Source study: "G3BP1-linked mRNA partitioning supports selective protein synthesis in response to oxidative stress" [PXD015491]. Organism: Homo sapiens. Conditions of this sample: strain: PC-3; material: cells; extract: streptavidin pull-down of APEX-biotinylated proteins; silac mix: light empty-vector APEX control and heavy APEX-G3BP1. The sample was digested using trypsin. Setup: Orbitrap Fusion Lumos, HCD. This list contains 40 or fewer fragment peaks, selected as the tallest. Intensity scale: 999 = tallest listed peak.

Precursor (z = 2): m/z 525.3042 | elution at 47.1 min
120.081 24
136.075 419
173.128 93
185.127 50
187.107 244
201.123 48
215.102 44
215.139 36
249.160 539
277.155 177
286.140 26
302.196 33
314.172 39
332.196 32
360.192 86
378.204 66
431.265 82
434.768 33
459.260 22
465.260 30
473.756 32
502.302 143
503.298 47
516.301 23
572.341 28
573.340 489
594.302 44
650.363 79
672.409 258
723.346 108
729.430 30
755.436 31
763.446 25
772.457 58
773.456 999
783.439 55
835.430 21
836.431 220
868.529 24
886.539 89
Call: YLTVAAVFR(+10)
ID confidence: 99%
PTMs: a heavy SILAC label on R9
Formula: C44[13C]6H78N8[15N]4O12
Monoisotopic mass: 1048.5945 Da
Intensity explained: 76%
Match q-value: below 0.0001
Order taken from the database: none
Assigned peaks: 120.081 (imm F), 136.075 (imm Y), 173.128 (TV-CO internal), 185.127 (y1+), 201.123 (TV internal), 215.139 (LT internal), 249.160 (a2+), 277.155 (b2+), 332.196 (y2+), 360.192 (b3-H2O+), 378.204 (b3+), 431.265 (y3+), 434.768 (y8-H2O++), 459.260 (b4-H2O+), 502.302 (y4+), 516.301 (precursor-H2O++), 573.340 (y5+), 672.409 (y6+), 773.456 (y7+), 868.529 (y8-H2O+), 886.539 (y8+)